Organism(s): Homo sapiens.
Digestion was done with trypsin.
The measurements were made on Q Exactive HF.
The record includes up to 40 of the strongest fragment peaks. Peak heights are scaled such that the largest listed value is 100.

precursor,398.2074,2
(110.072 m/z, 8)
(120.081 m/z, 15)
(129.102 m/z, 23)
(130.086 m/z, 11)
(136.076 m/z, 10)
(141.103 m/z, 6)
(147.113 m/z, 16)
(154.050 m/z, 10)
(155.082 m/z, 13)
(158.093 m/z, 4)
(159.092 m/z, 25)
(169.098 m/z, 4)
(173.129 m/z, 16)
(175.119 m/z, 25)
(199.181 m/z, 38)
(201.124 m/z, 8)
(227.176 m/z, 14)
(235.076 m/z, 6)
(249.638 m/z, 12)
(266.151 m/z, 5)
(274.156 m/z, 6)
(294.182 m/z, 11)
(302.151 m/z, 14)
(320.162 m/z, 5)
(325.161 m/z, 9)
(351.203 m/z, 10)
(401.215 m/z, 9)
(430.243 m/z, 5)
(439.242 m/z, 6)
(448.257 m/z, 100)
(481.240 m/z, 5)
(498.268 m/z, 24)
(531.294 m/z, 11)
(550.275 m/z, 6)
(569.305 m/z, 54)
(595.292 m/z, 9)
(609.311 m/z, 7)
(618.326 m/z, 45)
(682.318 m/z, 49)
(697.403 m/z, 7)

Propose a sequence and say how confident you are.
ISM(ox)PGFK
Conf.: 0.99

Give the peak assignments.
147.11,y1 +K
294.18,y2 +F
351.20,y3 +G
448.26,y4 +P
595.29,y5 +M(ox)
682.32,y6 +S
201.12,b2 +IS
129.10,y1-H2O
130.09,y1-NH3
430.24,y4-H2O
531.29,y5-CH4SO
618.33,y6-CH4SO
173.13,a2
320.16,a3
302.15,internal-PGF
120.08,imm F

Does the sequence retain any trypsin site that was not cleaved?
None.